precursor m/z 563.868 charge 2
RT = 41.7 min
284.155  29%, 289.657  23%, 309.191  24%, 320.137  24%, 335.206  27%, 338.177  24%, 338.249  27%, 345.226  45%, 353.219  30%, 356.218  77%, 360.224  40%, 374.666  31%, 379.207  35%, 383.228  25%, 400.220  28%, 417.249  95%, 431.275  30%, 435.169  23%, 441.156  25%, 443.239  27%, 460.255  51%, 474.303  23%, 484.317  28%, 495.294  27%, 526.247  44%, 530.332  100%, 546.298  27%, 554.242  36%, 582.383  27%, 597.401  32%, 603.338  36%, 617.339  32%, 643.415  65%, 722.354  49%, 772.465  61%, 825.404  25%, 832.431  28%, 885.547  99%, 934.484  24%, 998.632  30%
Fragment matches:
360.224	y3 +NVK
417.249	y4 +G
530.332	y5 +L
643.415	y6 +I
772.465	y7 +E
885.547	y8 +L
998.632	y9 +L
484.317	b4
597.401	b5 +I
400.220	y4-NH3
338.249	b3-NH3
356.218	internal-LLE
First choice: KLLEILGNVK - 0.99
Backbone bonds with an ion: 7 of 9 | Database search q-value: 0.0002

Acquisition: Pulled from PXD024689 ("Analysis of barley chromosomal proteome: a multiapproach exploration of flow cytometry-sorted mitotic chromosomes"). Organism: Hordeum vulgare. Experimental condition: strain: Morex. Digestion protease: trypsin. MS used: maXis.